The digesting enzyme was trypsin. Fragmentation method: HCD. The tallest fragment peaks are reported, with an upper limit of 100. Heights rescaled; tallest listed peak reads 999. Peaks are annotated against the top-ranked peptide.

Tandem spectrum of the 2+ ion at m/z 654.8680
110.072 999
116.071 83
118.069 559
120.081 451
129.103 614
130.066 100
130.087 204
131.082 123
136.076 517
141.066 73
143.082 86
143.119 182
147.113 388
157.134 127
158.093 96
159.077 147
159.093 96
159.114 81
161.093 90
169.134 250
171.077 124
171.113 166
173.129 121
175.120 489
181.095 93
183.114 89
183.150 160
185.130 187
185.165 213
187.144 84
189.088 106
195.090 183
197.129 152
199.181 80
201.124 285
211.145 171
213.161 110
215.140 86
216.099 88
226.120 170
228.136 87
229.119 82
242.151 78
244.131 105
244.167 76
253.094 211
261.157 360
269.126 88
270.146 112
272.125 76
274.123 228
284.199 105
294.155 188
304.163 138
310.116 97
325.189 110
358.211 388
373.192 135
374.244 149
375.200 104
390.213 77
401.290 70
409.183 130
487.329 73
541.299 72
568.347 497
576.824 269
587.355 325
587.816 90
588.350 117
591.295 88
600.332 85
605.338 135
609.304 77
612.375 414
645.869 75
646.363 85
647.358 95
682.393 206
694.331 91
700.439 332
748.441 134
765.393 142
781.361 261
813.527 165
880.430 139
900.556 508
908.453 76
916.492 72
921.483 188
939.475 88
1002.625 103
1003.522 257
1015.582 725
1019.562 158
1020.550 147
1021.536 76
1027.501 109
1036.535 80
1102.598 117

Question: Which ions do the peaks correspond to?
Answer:
m/z 175.120: y1 +R
m/z 401.290: y3 +II
m/z 587.355: y5 +GE
m/z 700.439: y6 +I
m/z 813.527: y7 +L
m/z 900.556: y8 +S
m/z 1015.582: y9 +D
m/z 576.824: y10 2+ +H
m/z 605.338: y11 2+ +G
m/z 294.155: b3 +VGH
m/z 409.183: b4 +D
m/z 609.304: b6 +SL
m/z 390.213: b8 2+ +IG
m/z 908.453: b9 +E
m/z 1021.536: b10 +I
m/z 158.093: y1-NH3
m/z 591.295: b6-H2O
m/z 1003.522: b10-H2O
m/z 129.103: a2
m/z 645.869: p-H2O 2+
m/z 646.363: p-NH3 2+
m/z 284.199: internal-LIG
m/z 310.116: internal-GHD
m/z 110.072: H immonium

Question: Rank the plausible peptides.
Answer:
- VGHDSLIGEIIR [secure, 99%]

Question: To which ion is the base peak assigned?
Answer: That's H immonium at m/z 110.072, in other words the immonium ion of histidine.